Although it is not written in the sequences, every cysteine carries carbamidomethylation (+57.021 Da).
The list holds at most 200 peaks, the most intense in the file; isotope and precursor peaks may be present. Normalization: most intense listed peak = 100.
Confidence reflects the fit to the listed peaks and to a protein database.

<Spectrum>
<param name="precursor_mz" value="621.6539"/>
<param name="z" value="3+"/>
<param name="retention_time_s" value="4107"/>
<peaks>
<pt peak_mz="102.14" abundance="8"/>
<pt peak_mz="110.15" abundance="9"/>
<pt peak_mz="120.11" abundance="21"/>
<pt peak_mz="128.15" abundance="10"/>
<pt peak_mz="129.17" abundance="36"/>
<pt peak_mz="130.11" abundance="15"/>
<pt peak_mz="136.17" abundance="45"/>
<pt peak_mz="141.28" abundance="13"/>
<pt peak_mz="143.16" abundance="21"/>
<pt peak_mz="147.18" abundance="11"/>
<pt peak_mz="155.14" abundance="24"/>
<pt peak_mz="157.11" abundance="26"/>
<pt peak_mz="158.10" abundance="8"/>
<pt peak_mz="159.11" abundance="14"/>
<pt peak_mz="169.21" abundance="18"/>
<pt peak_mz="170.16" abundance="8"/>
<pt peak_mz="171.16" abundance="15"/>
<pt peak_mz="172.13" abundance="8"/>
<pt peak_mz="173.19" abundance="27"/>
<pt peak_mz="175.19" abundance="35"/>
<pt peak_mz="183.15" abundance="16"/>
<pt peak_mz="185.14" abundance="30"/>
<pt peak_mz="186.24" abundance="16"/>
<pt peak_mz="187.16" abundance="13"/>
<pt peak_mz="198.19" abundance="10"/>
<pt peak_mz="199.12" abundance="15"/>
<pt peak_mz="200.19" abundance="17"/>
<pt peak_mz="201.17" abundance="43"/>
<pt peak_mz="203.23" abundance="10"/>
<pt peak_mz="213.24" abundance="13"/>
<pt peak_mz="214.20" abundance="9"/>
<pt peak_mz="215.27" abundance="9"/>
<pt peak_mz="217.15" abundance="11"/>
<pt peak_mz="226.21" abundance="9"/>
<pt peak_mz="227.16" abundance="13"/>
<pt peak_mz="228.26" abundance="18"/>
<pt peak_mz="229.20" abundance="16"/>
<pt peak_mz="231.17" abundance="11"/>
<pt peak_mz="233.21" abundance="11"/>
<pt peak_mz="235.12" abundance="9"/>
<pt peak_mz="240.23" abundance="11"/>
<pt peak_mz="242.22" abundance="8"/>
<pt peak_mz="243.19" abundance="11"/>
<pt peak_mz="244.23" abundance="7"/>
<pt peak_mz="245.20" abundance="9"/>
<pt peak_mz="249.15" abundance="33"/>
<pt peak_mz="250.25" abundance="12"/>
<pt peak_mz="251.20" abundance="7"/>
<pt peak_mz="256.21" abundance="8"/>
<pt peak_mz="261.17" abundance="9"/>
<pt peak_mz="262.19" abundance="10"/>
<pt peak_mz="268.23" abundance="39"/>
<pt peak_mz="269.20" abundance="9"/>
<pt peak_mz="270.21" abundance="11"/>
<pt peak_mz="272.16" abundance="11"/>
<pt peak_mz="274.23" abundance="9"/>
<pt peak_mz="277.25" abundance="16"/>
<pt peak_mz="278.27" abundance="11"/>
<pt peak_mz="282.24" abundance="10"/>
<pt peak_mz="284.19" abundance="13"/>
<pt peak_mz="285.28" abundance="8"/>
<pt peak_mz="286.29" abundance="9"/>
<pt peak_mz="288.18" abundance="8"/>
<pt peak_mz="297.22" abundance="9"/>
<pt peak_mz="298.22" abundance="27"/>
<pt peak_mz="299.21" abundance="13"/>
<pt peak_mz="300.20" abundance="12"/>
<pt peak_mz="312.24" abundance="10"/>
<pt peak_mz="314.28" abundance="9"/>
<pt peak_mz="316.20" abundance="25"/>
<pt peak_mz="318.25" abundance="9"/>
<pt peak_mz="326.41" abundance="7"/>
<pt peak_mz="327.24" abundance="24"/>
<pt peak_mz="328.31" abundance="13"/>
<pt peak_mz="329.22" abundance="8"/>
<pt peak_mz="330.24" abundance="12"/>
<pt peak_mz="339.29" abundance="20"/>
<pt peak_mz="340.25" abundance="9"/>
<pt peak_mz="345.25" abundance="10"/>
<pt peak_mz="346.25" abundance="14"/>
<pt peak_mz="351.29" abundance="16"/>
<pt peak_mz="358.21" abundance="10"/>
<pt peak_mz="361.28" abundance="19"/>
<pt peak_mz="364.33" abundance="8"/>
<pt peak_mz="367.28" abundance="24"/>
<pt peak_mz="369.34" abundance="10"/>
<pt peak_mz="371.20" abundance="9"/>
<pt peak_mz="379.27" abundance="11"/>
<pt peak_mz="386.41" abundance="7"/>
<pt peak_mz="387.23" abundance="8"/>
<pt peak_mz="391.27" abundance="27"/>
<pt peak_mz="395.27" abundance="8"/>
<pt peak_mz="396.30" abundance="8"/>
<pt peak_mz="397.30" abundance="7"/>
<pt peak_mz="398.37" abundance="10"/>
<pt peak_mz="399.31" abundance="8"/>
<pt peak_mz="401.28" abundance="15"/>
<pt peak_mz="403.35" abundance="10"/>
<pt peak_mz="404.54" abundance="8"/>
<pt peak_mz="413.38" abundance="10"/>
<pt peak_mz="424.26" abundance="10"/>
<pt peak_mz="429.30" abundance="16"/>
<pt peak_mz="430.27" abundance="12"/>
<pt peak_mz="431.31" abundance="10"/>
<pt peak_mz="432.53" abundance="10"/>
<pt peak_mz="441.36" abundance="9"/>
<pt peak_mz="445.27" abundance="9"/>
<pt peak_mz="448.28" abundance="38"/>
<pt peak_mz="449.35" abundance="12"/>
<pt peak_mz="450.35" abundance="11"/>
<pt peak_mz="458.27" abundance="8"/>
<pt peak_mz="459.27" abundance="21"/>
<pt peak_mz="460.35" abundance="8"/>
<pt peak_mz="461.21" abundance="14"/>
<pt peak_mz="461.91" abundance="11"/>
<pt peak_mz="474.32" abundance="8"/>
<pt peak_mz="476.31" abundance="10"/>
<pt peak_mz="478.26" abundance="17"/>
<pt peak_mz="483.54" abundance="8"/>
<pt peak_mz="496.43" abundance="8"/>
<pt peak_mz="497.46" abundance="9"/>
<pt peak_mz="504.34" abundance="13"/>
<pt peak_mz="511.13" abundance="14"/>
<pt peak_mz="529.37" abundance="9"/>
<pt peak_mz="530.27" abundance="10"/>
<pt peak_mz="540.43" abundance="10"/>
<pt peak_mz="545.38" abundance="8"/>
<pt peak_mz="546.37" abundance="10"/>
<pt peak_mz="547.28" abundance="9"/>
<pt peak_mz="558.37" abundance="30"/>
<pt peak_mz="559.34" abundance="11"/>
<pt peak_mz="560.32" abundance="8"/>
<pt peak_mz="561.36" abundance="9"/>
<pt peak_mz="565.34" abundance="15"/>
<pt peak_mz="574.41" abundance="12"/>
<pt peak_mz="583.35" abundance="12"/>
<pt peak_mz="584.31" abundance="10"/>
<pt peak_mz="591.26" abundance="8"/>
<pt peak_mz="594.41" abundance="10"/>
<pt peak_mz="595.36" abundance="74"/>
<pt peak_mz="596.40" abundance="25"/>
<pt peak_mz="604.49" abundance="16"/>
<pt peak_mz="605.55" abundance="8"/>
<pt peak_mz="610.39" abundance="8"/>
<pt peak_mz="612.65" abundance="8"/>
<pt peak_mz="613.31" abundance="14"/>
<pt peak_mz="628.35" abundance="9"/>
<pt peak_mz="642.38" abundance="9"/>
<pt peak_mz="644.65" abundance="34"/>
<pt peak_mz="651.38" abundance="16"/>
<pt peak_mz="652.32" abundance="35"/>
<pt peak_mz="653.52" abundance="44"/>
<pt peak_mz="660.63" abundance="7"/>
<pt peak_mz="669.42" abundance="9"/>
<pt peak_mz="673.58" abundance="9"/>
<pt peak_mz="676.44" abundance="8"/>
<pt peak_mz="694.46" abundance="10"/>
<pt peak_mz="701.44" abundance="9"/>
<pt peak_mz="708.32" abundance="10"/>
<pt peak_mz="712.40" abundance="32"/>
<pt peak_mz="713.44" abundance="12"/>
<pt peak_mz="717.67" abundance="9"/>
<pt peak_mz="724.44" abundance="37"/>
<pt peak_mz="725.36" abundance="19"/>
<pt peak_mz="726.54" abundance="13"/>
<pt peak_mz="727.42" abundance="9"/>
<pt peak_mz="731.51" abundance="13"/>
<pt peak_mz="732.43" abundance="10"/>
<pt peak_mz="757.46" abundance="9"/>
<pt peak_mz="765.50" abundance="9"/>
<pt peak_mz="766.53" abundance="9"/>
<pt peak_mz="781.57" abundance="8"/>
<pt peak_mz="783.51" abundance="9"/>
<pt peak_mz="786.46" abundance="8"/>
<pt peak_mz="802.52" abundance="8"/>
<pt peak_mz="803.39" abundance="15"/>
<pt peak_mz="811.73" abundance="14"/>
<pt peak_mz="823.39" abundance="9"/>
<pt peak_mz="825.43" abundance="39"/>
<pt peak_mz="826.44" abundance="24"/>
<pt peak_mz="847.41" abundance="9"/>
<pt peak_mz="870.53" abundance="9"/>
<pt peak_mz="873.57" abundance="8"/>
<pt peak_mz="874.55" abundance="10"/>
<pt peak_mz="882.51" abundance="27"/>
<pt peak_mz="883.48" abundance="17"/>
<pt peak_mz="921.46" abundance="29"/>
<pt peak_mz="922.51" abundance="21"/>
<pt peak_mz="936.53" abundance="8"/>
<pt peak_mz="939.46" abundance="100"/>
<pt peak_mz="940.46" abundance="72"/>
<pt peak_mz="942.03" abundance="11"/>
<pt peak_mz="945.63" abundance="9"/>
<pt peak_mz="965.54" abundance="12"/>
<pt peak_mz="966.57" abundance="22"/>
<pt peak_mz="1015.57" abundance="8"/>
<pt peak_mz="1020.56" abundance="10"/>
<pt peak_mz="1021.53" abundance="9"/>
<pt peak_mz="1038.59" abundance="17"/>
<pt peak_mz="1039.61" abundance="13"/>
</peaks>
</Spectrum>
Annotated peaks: 175.19 y(1) +R; 274.23 y(2) +V; 361.28 y(3) +S; 448.28 y(4) +S; 595.36 y(5) +F; 724.44 y(6) +E; 882.51 y(8) +GT; 939.46 y(9) +G; 653.52 y(13)^2; 201.17 b(2) +VT; 316.20 b(3) +D; 429.30 b(4) +I; 558.37 b(5) +E; 712.40 b(7) +PG; 873.57 y(17)-H2O^2; 786.46 b(16)-H2O^2; 173.19 a(2); 288.18 a(3); 298.22 b(3)-H2O or y(5)^2; 825.43 y(7) or b(8); 1038.59 y(10) or b(11); 120.11 imm(F); 449.35 y(4) isotope; 559.34 b(5) isotope; 596.40 y(5) isotope; 713.44 b(7) isotope; 725.36 y(6) isotope; 883.48 y(8) isotope; 940.46 y(9) isotope
Candidate peptides:
  VTDIEPGLVGGTEFSSVR | 99%
Modifications: none
Molecular formula: C81H131N21O29
Theoretical neutral mass: 1861.9422 Da
Intensity explained: 29%
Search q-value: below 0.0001
Observed mass: 1861.940 Da
Stretches of unproven order: V1-T2, P6-G7, L8-V9, G11-T12

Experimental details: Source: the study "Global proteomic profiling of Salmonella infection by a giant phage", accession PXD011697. Species of origin: Salmonella phage SPN3US. Sample details: material: cells; medium: M9CA medium with glucose. Digestion: trypsin. Acquisition was done on Orbitrap Fusion Lumos. The fragment scans are low resolution (about ±0.5 m/z).